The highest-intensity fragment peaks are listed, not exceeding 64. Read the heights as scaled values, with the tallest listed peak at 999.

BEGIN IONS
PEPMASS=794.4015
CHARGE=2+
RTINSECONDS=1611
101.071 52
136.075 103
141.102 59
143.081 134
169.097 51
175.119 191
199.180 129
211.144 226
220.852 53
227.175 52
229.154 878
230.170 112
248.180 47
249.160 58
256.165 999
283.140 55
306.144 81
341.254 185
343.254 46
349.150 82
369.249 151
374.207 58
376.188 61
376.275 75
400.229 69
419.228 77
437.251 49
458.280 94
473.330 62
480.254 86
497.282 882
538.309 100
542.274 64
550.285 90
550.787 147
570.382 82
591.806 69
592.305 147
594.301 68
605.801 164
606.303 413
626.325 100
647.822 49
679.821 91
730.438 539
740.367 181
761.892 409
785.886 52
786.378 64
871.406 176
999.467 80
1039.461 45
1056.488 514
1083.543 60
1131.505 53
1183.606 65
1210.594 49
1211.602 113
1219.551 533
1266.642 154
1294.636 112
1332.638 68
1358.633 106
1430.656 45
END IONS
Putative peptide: AALIYGQMNEPPGAR
P(correct): 0.99
Not ruled out: none
Error: +0.6 ppm
Species: Oceanidesulfovibrio marinus
Assignments: 101.071 is immonium Q, 136.075 is immonium Y, 143.081 is b(2), 175.119 is y(1), 199.180 is int. LI-CO, 227.175 is int. LI, 256.165 is b(3), 341.254 is a(4), 349.150 is int. YGQ, 369.249 is b(4), 400.229 is y(4), 480.254 is y(5)-NH3, 497.282 is y(5), 626.325 is y(6), 740.367 is y(7), 785.886 is prec-NH3^2, 871.406 is y(8), 999.467 is y(9), 1039.461 is y(10)-NH3, 1056.488 is y(10), 1219.551 is y(11), 1332.638 is y(12)

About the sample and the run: The material is from Oceanidesulfovibrio marinus. The digest was prepared with trypsin. The instrument in this experiment was Q Exactive Plus; ions were fragmented by HCD.